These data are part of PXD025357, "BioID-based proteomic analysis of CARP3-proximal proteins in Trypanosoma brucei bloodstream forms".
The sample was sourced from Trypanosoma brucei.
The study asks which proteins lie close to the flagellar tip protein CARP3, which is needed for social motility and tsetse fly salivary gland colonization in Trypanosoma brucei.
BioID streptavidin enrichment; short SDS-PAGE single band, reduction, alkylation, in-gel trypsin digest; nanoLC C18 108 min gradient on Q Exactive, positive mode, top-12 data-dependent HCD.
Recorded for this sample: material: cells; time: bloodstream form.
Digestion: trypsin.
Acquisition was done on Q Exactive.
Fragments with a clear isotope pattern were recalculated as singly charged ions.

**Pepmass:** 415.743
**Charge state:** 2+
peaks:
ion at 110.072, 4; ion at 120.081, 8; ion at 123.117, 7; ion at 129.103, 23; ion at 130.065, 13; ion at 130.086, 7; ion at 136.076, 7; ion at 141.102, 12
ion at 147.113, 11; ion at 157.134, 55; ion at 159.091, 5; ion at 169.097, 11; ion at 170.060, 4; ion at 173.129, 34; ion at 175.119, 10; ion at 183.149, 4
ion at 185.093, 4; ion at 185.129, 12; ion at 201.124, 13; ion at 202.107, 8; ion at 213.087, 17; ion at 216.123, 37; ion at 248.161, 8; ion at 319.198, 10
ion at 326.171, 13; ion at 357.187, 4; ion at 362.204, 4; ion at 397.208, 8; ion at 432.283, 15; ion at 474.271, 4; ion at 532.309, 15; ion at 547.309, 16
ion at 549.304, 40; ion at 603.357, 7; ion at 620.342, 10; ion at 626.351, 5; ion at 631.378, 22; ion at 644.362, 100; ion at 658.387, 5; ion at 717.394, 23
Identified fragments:
147.11,y1
549.30,y5
620.34,y6
717.39,y7
129.10,y1-H2O
130.09,y1-NH3
183.15,a2
120.08,imm. F
Candidates, best first:
  LPAPGTFK, high
Mods: none; Share of listed intensity explained: 21%; Precursor neutral mass: 829.471 Da; Order not fixed by the main ion series: P4-F7